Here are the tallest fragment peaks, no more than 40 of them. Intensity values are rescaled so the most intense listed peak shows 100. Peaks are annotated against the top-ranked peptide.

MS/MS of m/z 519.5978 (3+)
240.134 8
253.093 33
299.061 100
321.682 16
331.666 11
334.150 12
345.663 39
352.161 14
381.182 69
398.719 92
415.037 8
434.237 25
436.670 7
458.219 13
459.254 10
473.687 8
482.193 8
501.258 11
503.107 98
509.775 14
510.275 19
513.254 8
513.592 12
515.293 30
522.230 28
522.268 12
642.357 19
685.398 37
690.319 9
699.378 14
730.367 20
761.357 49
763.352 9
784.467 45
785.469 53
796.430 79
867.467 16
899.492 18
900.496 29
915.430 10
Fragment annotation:
- 642.357: y6
- 321.682: y6^2
- 699.378: y7 +G
- 796.430: y8 +P
- 398.719: y8^2
- 867.467: y9 +A
- 434.237: y9^2
- 730.367: y15^2
- 522.230: b5
- 690.319: b7 +PA
- 345.663: b7^2
- 761.357: b8 +A
- 381.182: b8^2
- 915.430: b10 +PG
- 458.219: b10^2
- 513.592: prec-18^3
- 240.134: int. PAA
Ranked matches:
1) PGETHPAAPGPADLAR, 90%
Calculated monoisotopic mass: 1555.7743 Da
Precursor mass error: -1.8 ppm
Bond coverage: 6 of 15
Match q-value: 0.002
Source protein: Little elongation complex subunit 1 (Ice1, E9Q286)
Protein's organism: Mus musculus
Stretches of unproven order: G2-H5, P6-A7, P11-R16

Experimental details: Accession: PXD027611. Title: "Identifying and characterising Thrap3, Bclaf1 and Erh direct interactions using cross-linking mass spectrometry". Source organism: Mus musculus. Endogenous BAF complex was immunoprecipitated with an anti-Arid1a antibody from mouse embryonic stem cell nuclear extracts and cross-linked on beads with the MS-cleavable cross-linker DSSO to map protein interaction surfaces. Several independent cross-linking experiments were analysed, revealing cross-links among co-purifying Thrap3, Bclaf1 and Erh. Conditions of this sample: strain: mouse embryonic stem cells; material: nuclear extract; treatment: DSSO cross-linking; extract: anti-ARID1A immunoprecipitation, high-pH reversed-phase fractionated. Digest: trypsin. Acquired on Orbitrap Fusion Lumos with CID.